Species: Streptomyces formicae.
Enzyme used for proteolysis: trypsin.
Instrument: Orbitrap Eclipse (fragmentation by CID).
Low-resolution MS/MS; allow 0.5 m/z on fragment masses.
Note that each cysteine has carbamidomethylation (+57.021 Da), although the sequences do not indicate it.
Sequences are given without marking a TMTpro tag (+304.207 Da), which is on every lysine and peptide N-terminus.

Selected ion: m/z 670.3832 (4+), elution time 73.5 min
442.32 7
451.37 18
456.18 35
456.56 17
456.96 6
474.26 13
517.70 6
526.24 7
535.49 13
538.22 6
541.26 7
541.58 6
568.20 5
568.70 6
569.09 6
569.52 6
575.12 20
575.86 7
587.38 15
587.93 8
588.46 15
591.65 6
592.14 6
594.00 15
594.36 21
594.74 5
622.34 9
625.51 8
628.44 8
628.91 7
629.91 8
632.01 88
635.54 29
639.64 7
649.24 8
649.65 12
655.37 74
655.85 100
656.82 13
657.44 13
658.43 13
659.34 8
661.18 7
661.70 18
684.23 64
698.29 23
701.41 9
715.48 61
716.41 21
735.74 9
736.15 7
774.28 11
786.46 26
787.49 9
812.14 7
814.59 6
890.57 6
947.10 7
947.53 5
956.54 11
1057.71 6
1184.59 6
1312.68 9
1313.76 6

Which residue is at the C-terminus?
That is arginine (R).

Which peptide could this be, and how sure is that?
HVYTEKPSATGLAGALDLAR (confidence 99%)

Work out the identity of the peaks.
474.26 = y4; 587.38 = y5 +L; 658.43 = y6 +A; 715.48 = y7 +G; 786.46 = y8 +A; 956.54 = y10 +GL; 1057.71 = y11 +T; 1312.68 = y14 +PSA; 442.32 = b1 +H; 541.26 = b2 +V; 684.23 = b6(2+); 575.12 = b10(3+); 890.57 = b11(2+) +G; 594.36 = b11(3+); 947.10 = b12(2+) +L; 632.01 = b12(3+); 655.85 = b13(3+) +A; 774.28 = b17(3+); 698.29 = b15(3+) or y7-NH3; 716.41 = y7 M+1; 1313.76 = y14 M+1

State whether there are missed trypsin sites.
It has none.